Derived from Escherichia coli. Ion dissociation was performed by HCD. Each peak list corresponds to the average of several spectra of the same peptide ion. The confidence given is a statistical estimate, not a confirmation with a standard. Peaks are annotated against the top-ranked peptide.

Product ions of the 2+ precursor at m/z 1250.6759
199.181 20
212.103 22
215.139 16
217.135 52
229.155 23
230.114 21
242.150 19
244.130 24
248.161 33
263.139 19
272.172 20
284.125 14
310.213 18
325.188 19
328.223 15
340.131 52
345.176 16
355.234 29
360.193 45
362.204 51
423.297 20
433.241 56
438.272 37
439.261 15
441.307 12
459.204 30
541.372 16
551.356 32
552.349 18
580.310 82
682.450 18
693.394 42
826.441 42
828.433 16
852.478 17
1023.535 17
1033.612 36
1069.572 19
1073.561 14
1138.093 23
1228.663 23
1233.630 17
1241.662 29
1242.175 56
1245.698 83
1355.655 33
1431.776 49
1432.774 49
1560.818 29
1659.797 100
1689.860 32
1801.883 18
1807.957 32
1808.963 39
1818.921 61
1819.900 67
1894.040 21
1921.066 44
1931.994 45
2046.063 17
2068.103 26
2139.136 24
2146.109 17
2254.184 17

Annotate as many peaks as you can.
199.181 → a2
212.103 → int QT-H2O
215.139 → int TL
230.114 → int QT
242.150 → int LQ
248.161 → y2
310.213 → int TLI-H2O
328.223 → int TLI
345.176 → y3-NH3
355.234 → b3
362.204 → y3
433.241 → y4
438.272 → b4-H2O
551.356 → b5-H2O
580.310 → y5
682.450 → b6
693.394 → y6
1033.612 → y9
1069.572 → b9
1073.561 → y18²⁺
1228.663 → y11-NH3
1241.662 → precursor-H2O²⁺
1242.175 → precursor-NH3²⁺
1245.698 → y11
1431.776 → y12
1432.774 → y12 13C
1560.818 → y13
1689.860 → y14
1801.883 → y15-NH3
1807.957 → b15
1808.963 → b15 13C
1818.921 → y15
1819.900 → y15 13C
1931.994 → y16
2068.103 → b17
2139.136 → b18
2146.109 → y18

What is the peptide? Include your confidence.
LLQTLIEEEWPDRAIIFANTK (prob. 99%)

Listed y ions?
y2, y3, y4, y5, y6, y9, y11, y12, y13, y14, y15, y16 and y18.

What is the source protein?
ATP-dependent RNA helicase RhlB (rhlB, P0A8J8), residues 246 to 266.